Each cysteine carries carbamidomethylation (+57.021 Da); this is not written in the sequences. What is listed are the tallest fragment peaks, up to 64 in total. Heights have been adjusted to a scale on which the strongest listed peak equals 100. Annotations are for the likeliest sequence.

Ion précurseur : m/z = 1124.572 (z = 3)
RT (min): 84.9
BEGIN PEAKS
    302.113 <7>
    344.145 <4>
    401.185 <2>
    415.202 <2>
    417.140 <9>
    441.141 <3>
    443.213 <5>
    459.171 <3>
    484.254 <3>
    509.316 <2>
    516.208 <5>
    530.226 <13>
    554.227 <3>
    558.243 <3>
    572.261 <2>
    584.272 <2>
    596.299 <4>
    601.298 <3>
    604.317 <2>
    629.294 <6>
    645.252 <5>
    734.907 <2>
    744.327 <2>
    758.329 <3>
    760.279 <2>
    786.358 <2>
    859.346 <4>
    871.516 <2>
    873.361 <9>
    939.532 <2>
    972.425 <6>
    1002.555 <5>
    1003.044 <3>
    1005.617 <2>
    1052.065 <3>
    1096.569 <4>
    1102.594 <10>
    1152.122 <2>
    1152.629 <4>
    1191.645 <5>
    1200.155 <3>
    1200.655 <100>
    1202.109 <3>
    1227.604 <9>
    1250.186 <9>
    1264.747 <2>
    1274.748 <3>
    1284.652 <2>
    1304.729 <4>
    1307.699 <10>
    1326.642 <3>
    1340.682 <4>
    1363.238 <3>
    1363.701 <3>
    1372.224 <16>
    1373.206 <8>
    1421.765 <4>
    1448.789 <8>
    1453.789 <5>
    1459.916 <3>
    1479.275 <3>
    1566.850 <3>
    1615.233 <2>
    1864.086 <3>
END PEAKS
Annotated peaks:
596.30,y5
1304.73,y12
1052.07,y20++
1102.59,y21++
1152.12,y22++
1200.66,y23++
1250.19,y24++
1307.70,y25++
1372.22,y26++
1421.77,y27++
1479.28,y28++
415.20,b3
530.23,b4
629.29,b5
758.33,b6
873.36,b7
972.43,b8
1191.65,y23-H2O++
1363.24,y26-H2O++
1363.70,y26-NH3++
601.30,a5
302.11,DW internal
344.15,DVE internal
401.19,WDV internal
417.14,DWD internal
443.21,VEDV internal
459.17,DVED internal
516.21,DWDV internal
1152.63,y22++ isotope
Sequence: IDWDVEDVPVTVN[Ammonia-loss]GLGFIDRPLAATVSNTFK (less likely)

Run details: Taxonomy: Psylliodes chrysocephalus. Conditions of this sample: material: whole body, adult females (pool of 4). The enzyme used for digestion was trypsin. Spectra were recorded on Q Exactive using HCD fragmentation.